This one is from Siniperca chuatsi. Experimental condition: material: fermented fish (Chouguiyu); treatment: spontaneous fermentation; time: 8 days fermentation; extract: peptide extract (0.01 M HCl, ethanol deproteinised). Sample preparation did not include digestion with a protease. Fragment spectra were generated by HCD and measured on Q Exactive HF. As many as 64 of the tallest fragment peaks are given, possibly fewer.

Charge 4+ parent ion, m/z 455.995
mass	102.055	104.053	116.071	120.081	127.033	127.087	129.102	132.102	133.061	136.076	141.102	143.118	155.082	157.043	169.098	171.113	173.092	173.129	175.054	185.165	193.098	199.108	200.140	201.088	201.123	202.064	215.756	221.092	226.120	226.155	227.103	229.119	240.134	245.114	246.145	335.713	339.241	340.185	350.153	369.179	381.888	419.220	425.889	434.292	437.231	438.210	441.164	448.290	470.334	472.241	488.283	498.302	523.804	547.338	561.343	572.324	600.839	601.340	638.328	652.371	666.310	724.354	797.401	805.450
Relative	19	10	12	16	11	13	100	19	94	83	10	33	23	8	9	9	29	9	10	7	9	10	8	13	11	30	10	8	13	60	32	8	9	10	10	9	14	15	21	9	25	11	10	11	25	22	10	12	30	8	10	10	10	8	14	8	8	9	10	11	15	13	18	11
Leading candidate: no confident match
Observed mass: 1819.951 Da